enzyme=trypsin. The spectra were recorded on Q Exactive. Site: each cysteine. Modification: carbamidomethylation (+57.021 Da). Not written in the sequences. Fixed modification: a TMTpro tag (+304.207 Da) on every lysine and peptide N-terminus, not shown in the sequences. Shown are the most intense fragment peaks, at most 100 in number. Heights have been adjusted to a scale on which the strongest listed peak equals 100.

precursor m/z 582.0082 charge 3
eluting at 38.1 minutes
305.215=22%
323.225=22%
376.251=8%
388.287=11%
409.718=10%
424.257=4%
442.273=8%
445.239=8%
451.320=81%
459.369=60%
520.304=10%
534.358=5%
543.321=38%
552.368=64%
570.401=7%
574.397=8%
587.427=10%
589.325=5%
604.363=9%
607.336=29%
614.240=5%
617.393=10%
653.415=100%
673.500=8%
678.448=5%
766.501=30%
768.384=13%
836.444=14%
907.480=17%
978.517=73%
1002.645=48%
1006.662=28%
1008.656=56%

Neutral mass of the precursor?
1743.003 Da, obtained as 3 × (m/z − 1.00728).

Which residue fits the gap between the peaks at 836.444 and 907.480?
The residue mass of alanine (A) is 71.037, which matches the gap of 71.036.

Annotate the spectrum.
| m/z | ion |
|---|---|
| 451.320 | y1 +K |
| 552.368 | y2 +T |
| 653.415 | y3 +T |
| 766.501 | y4 +I |
| 520.304 | b2 +NT |
| 607.336 | b3 +S |
| 836.444 | b5 +QT |
| 907.480 | b6 +A |
| 978.517 | b7 +A |
| 534.358 | y2-H2O |
| 589.325 | b3-H2O |
| 305.215 | whole tag |

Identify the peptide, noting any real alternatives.
NTSQTAAITTK, 0.99

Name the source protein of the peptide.
Serine/threonine-protein phosphatase 4 regulatory subunit 3A (PPP4R3A, Q6IN85), residues 787 to 797.

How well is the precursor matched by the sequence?
The error is +0.2 ppm, given a calculated m/z of 582.0081.